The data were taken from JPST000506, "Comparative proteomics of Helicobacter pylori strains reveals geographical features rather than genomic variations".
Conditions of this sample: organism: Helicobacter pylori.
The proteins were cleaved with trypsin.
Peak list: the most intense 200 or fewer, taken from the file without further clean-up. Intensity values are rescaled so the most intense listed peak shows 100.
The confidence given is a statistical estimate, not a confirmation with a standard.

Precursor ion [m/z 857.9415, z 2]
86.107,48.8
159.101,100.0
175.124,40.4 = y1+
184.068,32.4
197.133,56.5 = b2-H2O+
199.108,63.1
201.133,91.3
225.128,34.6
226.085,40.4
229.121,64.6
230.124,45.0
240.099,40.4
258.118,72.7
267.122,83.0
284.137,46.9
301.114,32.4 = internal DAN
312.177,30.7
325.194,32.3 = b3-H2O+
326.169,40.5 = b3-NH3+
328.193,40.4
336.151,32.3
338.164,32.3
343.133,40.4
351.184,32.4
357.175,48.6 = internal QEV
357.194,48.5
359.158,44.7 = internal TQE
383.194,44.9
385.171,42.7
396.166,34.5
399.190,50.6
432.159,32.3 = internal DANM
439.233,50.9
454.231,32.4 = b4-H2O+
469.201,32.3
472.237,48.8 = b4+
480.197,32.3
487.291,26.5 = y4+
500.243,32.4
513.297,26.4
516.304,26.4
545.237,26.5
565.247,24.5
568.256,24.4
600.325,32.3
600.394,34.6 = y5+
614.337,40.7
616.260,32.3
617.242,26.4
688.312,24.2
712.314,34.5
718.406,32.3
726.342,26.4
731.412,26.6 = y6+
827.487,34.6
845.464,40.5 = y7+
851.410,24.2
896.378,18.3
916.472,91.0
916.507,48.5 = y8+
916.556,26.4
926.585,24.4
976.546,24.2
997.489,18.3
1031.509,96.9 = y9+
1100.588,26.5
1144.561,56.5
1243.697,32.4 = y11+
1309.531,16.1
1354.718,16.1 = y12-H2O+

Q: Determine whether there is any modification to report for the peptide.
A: No, none.

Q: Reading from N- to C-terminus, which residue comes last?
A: R, that is, arginine.

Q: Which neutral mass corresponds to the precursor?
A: The value is 1713.868 Da, the product of (m/z − 1.00728) and 2.

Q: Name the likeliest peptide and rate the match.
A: LTQEVIDANMLAIQR
Reliability: confident, 99%
Close rivals: -